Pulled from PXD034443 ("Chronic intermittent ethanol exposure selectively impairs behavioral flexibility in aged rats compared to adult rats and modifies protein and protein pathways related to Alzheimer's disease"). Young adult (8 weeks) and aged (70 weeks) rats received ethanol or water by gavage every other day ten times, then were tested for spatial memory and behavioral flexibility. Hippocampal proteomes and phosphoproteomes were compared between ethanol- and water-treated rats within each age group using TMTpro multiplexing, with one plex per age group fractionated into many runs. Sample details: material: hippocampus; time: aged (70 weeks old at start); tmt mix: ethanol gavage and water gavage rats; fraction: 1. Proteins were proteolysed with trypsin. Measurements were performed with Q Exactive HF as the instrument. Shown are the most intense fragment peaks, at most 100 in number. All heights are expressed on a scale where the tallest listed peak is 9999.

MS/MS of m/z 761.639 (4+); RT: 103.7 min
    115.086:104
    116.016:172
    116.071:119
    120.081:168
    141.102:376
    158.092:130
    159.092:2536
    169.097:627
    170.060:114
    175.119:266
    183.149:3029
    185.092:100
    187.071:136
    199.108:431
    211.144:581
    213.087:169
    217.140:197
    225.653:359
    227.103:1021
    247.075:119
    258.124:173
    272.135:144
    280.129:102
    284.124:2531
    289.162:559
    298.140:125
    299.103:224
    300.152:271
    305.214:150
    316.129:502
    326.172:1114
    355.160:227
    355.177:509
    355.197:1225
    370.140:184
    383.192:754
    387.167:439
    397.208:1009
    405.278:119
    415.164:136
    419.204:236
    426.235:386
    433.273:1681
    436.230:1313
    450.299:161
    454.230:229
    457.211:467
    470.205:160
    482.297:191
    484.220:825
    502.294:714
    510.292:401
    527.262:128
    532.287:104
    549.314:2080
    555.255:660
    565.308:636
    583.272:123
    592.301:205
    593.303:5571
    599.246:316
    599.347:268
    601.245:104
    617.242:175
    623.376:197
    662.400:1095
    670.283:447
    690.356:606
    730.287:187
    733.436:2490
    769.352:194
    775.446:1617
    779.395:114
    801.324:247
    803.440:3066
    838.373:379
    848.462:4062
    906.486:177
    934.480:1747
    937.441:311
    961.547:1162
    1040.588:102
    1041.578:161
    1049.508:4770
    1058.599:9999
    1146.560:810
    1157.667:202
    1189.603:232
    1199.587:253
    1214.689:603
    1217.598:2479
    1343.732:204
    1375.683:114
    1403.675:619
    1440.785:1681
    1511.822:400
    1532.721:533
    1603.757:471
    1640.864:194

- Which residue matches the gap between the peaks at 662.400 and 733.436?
  Observed 71.036, residue mass 71.037, matched to alanine (A).

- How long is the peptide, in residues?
  Residue count: 25.

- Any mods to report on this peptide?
  Yes, the peptide carries a TMTpro tag on the N-terminus and carbamidomethylation on C2.

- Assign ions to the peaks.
  F immonium at 120.081 | PA-CO internal at 141.102 | y1-NH3 at 158.092 | W immonium at 159.092 | PA internal at 169.097 | y1 at 175.119 | PI-CO internal at 183.149 | DP-CO internal at 185.092 | EG internal at 187.071 | PE-CO internal at 199.108 | PI internal at 211.144 | DP internal at 213.087 | PE internal at 227.103 | MD internal at 247.075 | AW internal at 258.124 | y3-NH3 at 272.135 | EAP-H2O internal at 280.129 | DPA internal at 284.124 | y3 at 289.162 | EAP internal at 298.140 | tag ion at 305.214 | WE internal at 316.129 | PID internal at 326.172 | APEG internal at 355.160 | PAW internal at 355.177 | PEGV internal at 383.192 | AWE internal at 387.167 | PIDA internal at 397.208 | a1 at 405.278 | MDPA internal at 415.164 | y4-NH3 at 419.204 | b1 at 433.273 | y4 at 436.230 | PIMD internal at 457.211 | DPAW internal at 470.205 | PAWE internal at 484.220 | PIDAI internal at 510.292 | y5-NH3 at 532.287 | y5 at 549.314 | PAWEA internal at 555.255 | a2 at 565.308 | b2 at 593.303 | PIDAII internal at 623.376 | y6 at 662.400 | b3 at 690.356 | y7 at 733.436 | a4 at 775.446 | b4 at 803.440 | y8 at 848.462 | a5 at 906.486 | b5 at 934.480 | y9 at 961.547 | y10-H2O at 1040.588 | y10-NH3 at 1041.578 | b6 at 1049.508 | y10 at 1058.599 | b7 at 1146.560 | y11 at 1157.667 | a8 at 1189.603 | b8-H2O at 1199.587 | y12 at 1214.689 | b8 at 1217.598 | y13 at 1343.732 | a9 at 1375.683 | b9 at 1403.675 | y14 at 1440.785 | y15 at 1511.822 | b10 at 1532.721 | b11 at 1603.757 | y16 at 1640.864

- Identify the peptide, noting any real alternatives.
  [+304.2071]-QC[+57.0215]PIMDPAWEAPEGVPIDAIIFGGR (99%)

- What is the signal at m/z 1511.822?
  The ion at m/z 1511.822 is y15, corresponding to the last 15 residues (APEGVPIDAIIFGGR), charge 1+.

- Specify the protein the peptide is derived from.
  Phosphoenolpyruvate carboxykinase [GTP], mitochondrial (Pck2, F1LQJ7), residues 457 to 481 (not unique: other genes encoding it, 1).

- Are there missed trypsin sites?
  No missed cleavages.